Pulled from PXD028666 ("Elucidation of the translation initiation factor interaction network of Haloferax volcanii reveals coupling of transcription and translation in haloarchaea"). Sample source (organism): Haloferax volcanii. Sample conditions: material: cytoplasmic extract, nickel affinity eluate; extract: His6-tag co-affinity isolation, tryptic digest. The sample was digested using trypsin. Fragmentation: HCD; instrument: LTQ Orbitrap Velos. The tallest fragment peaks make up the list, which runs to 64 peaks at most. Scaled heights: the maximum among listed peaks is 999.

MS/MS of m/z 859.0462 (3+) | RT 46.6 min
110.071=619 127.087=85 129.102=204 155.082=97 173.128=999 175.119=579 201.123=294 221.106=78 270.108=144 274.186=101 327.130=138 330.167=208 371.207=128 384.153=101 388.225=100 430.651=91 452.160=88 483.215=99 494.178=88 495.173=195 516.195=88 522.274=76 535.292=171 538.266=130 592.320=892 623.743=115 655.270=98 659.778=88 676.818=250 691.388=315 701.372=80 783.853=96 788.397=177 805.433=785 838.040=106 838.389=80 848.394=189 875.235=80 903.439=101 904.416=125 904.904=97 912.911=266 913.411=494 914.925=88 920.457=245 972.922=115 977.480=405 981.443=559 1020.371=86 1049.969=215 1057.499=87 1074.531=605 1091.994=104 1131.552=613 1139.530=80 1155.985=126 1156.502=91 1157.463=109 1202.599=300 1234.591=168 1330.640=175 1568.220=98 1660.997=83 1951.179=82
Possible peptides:
1. TVEM[Oxidation]HHEEVDQAGPGDNVGFNVR + a sodium ion in place of a proton (+21.982 Da) (site open) - 0.90
Neutral mass: 2574.117 Da
Fragment assignments:
110.071=619[imm H] 127.087=85[int. GP-CO] 129.102=204[unknown] 155.082=97[int. GP] 173.128=999[a2] 175.119=579[y1] 201.123=294[b2] 221.106=78[unknown] 270.108=144[int. PGD] 274.186=101[y2] 327.130=138[int. GPGD] 330.167=208[b3] 371.207=128[y3-NH3] 384.153=101[int. PGDN] 388.225=100[y3] 430.651=91[unknown] 452.160=88[unknown] 483.215=99[unknown] 494.178=88[unknown] 495.173=195[int. EEVD[Cation:Na]] 516.195=88[unknown] 522.274=76[unknown] 535.292=171[y4] 538.266=130[unknown] 592.320=892[y5] 623.743=115[unknown] 655.270=98[unknown] 659.778=88[unknown] 676.818=250[unknown] 691.388=315[y6] 701.372=80[unknown] 783.853=96[y15++] 788.397=177[y7-NH3] 805.433=785[y7] 838.040=106[unknown] 838.389=80[unknown] 848.394=189[y16++] 875.235=80[unknown] 903.439=101[y8-NH3] 904.416=125[unknown] 904.904=97[unknown] 912.911=266[y17++] 913.411=494[y17++ isotope] 914.925=88[unknown] 920.457=245[y8] 972.922=115[y18-NH3++] 977.480=405[y9] 981.443=559[y18++] 1020.371=86[unknown] 1049.969=215[y19++] 1057.499=87[y10-NH3] 1074.531=605[y10] 1091.994=104[unknown] 1131.552=613[y11] 1139.530=80[unknown] 1155.985=126[unknown] 1156.502=91[unknown] 1157.463=109[unknown] 1202.599=300[y12] 1234.591=168[unknown] 1330.640=175[y13] 1568.220=98[unknown] 1660.997=83[unknown] 1951.179=82[unknown]